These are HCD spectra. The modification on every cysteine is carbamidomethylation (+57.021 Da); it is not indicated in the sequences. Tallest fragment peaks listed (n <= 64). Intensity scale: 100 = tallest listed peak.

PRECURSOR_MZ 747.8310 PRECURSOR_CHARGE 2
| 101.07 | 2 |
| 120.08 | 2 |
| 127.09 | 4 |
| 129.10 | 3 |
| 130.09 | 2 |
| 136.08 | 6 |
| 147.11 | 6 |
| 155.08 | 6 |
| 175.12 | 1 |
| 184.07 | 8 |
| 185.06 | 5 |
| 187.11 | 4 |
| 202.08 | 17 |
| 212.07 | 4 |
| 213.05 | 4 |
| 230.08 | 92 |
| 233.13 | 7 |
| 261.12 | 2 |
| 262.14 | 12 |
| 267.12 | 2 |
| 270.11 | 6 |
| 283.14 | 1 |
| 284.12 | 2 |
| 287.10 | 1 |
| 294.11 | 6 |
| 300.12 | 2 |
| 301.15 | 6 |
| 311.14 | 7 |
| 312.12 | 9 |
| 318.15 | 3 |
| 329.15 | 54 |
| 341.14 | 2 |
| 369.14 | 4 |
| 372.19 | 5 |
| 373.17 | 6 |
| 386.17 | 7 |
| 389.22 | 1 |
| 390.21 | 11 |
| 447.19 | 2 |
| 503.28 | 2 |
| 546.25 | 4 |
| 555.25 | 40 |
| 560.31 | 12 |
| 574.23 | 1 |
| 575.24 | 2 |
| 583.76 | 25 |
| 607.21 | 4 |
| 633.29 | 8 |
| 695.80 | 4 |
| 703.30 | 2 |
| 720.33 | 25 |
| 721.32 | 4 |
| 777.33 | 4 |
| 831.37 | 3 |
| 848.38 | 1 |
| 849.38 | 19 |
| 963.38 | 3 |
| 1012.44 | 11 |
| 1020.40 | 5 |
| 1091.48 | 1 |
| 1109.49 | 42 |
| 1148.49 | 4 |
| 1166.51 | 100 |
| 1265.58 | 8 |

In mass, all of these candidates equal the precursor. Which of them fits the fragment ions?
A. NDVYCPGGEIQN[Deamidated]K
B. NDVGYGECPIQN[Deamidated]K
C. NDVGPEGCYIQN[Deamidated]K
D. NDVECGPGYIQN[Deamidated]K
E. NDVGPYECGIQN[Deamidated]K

E fits best. The number of matched b and y ions is 10 for A, 13 for B, 14 for C, 10 for D and 16 for E.

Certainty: 99%
Matched peaks:
imm. Q	101.07
int(GP-CO)	127.09
y1-H2O	129.10
y1-NH3	130.09
imm. Y	136.08
y1	147.11
int(GP)	155.08
a2	202.08
b2-H2O	212.07
b2-NH3	213.05
b2	230.08
int(PY-CO)	233.13
int(PY)	261.12
y2	262.14
a3	301.15
b3-H2O	311.14
b3-NH3	312.12
int(GPY)	318.15
b3	329.15
b4-NH3	369.14
y3-H2O	372.19
y3-NH3	373.17
b4	386.17
int(GPYE)	447.19
y4	503.28
y9-H2O++	546.25
y9++	555.25
y5	560.31
y10-NH3++	575.24
y10++	583.76
y11++	633.29
y6	720.33
y7-H2O	831.37
y7	849.38
y8	1012.44
y9-H2O	1091.48
y9	1109.49
y10	1166.51
y11	1265.58